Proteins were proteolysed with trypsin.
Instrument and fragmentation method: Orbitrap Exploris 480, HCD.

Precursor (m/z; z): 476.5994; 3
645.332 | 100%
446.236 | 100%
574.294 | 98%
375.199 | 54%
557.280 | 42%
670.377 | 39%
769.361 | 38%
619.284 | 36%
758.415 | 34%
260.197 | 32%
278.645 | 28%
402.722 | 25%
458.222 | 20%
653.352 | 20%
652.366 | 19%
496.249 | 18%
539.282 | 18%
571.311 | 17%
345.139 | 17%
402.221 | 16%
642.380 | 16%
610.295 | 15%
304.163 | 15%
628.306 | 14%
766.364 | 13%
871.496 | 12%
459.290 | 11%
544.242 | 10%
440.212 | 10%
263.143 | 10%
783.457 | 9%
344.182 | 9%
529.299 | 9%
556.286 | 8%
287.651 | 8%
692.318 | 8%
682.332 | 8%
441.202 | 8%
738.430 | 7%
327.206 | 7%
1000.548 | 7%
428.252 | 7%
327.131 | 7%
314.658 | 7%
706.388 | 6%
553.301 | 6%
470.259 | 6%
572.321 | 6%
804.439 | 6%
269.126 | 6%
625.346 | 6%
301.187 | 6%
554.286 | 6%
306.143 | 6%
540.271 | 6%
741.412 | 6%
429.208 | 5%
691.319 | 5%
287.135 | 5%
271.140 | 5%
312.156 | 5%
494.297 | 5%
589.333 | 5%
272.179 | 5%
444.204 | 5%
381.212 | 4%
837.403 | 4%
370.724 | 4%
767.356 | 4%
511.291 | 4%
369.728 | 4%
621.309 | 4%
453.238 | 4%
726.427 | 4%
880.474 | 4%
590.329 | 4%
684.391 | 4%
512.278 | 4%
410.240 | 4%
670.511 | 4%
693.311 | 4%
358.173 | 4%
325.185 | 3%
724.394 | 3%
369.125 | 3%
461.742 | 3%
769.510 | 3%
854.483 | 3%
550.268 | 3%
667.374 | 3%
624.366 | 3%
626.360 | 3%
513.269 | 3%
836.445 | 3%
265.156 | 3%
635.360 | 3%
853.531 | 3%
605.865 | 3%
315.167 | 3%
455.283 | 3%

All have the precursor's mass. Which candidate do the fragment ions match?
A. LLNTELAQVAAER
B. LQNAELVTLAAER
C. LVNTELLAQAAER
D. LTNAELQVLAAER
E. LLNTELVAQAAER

Result: C, LVNTELLAQAAER. Per candidate, the matched b and y ions number 5 for A, 3 for B, 13 for C, 3 for D and 10 for E.

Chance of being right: 99%
Fragment annotation:
ion	m/z
int AQA	271.14
y5-18^2	278.65
y2-17	287.14
y5^2	287.65
y2	304.16
y6-17^2	314.66
int VNT	315.17
int NTE-18	327.13
b3	327.21
int TEL	344.18
int NTE	345.14
y3-17	358.17
y3	375.20
b4-18	410.24
b4	428.25
y4-17	429.21
y4	446.24
int NTEL	458.22
b5-18	539.28
b5-17	540.27
y5-18	556.29
y5	574.29
y6-17	628.31
a6	642.38
y6	645.33
b6-18	652.37
b6-17	653.35
b6	670.38
y7	758.42
b7	783.46
y8	871.50
y9	1000.55